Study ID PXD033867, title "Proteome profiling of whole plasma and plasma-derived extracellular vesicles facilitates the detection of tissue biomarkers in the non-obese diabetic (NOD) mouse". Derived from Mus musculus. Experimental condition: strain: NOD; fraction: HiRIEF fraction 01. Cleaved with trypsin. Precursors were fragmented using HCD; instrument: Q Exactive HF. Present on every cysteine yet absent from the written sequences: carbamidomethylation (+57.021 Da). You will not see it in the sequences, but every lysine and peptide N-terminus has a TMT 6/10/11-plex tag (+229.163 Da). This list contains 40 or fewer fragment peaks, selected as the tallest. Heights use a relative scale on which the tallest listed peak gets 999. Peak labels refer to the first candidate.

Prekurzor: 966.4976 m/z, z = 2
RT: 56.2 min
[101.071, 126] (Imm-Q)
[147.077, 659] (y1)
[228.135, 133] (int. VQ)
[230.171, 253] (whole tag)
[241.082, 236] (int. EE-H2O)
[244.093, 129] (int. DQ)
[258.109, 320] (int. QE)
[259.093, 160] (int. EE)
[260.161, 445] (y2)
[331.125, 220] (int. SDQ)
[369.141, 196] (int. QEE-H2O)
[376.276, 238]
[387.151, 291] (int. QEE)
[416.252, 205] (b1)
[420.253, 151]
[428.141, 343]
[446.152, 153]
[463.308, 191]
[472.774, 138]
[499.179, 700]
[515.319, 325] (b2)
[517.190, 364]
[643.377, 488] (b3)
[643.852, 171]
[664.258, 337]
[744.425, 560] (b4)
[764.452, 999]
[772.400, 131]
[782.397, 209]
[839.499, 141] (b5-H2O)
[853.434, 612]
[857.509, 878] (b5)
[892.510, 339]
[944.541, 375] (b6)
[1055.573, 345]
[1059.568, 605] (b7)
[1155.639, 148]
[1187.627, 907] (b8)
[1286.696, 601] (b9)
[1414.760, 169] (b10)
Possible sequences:
  WVQTLSDQVQEELQ (0.99)
Formula: C82[13C]4H135N20[15N]O29; Intensity explained: 60%; Protein's organism: Mus musculus; Neutral mass: 1930.981 Da; Cleavage: one end was not made by the enzyme